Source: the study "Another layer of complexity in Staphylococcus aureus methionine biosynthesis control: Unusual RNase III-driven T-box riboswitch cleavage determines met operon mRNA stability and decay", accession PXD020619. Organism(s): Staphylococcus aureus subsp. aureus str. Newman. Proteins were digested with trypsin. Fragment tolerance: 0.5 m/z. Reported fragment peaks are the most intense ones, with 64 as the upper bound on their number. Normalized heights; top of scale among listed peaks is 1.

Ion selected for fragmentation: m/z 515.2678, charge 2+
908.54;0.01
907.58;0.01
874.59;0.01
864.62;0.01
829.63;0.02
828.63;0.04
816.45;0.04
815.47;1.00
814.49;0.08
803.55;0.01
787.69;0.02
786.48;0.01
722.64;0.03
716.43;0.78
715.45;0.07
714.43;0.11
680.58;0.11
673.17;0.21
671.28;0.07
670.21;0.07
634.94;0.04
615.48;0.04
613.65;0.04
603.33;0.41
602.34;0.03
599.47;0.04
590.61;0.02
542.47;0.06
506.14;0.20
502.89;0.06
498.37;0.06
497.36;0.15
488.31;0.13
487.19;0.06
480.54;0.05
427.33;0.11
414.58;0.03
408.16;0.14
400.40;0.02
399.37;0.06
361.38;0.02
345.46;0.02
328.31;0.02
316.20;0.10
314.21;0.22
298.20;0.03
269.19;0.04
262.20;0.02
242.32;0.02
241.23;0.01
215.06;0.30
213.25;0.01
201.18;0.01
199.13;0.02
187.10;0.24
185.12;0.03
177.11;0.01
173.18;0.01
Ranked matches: {"TLVIDGDMR[+10.0083]": "99%"}
Modified residues: a heavy SILAC label on R9; Theoretical neutral mass: 1028.5200 Da; Matched intensity: 70%; Bonds covered: 7 of 8; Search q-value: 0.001; From protein: non-specific protein-tyrosine kinase (capB, A0A0H3K5M2); Residues: 76-84
Peaks accounted for:
185.12 → y1
187.10 → a2
215.06 → b2
298.20 → y2-H2O
314.21 → b3
316.20 → y2
408.16 → y7²⁺
427.33 → b4
488.31 → y4
506.14 → precursor-H2O²⁺
542.47 → b5
599.47 → b6
603.33 → y5
714.43 → b7
716.43 → y6
815.47 → y7
816.45 → y7 isotope